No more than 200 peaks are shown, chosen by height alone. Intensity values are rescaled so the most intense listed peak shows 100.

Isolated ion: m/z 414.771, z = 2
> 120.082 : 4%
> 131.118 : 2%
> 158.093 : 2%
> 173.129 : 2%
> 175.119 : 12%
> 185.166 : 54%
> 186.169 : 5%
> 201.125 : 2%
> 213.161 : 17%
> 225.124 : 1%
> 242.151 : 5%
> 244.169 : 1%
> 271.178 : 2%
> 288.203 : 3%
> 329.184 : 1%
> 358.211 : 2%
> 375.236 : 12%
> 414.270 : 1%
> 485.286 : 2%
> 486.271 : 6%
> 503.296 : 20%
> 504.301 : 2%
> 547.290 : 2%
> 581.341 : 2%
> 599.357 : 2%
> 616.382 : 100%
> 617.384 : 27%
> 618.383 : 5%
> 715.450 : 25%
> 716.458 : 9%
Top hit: IVLQSIR (almost certain, 99%)
PTMs: none
Molecular formula: C37H69N11O10
Calculated monoisotopic mass: 827.5229 Da
Explained intensity: 96%
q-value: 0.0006
Neutral mass: 827.527 Da
Stretches of unproven order: none
Peak annotations:
m/z 158.093: y(1)-NH3
m/z 173.129: internal SI-CO
m/z 175.119: y(1)
m/z 185.166: a(2)
m/z 186.169: a(2) 13C
m/z 201.125: internal SI
m/z 213.161: b(2)
m/z 242.151: internal LQ
m/z 271.178: y(2)-NH3
m/z 288.203: y(2)
m/z 329.184: internal LQS
m/z 358.211: y(3)-NH3
m/z 375.236: y(3)
m/z 485.286: y(4)-H2O
m/z 486.271: y(4)-NH3
m/z 503.296: y(4)
m/z 504.301: y(4) 13C
m/z 599.357: y(5)-NH3
m/z 616.382: y(5)
m/z 617.384: y(5) 13C
m/z 618.383: y(5) 13C2
m/z 715.450: y(6)
m/z 716.458: y(6) 13C

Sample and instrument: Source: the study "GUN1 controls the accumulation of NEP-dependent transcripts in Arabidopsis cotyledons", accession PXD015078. Biological source: Arabidopsis thaliana. Sample details: strain: Col-0; genotype: wild type; material: seedlings (cotyledons); treatment: lincomycin; time: 6 days after sowing; extract: soluble protein fraction. The proteins underwent trypsin digestion. Data were collected on Q Exactive.